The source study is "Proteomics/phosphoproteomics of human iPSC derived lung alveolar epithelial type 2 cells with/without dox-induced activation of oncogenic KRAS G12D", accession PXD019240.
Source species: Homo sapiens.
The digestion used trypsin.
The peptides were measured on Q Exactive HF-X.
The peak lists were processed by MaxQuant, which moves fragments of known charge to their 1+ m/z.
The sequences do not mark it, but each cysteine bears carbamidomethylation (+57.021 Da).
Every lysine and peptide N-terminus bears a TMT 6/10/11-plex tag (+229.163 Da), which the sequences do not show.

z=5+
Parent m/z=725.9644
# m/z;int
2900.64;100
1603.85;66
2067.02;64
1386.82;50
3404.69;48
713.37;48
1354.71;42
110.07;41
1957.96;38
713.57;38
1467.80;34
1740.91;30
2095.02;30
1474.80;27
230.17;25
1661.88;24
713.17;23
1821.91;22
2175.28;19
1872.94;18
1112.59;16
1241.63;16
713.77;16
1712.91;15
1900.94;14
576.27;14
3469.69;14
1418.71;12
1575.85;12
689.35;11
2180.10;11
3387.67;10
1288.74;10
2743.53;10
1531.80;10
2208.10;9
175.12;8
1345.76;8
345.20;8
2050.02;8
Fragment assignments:
175.12  y1 +R
1418.71  y9
1531.80  y10 +L
345.20  b1 +D
576.27  b3 +AC
689.35  b4 +I
1288.74  b7 +IEK
1345.76  b8 +G
1474.80  b9 +E
1603.85  b10 +E
1740.91  b11 +H
1900.94  b12 +C
1957.96  b13 +G
2095.02  b14 +H
2208.10  b15 +L
1112.59  y7-CH4SO
1241.63  y8-CH4SO
1354.71  y9-CH4SO
1467.80  y10-CH4SO
1661.88  y12-CH4SO
1821.91  y13-CH4SO
3387.67  b23-CH4SO
1575.85  a10
1712.91  a11
1872.94  a12
2067.02  a14
2180.10  a15
713.17  p-CH4SO^5
110.07  imm(H)
230.17  whole tag
713.37  p-CH4SO^5 isotope
713.57  p-CH4SO^5 2nd isotope
713.77  p-CH4SO^5 3rd isotope
Call: DACIIEKGEEHCGHLIEAHKECM[Oxidation]R, probability 0.99
Calculated mass: 3624.7878 Da | Mass error: -0.6 ppm | Intensity explained: 76% | Observed mass: 3624.786 Da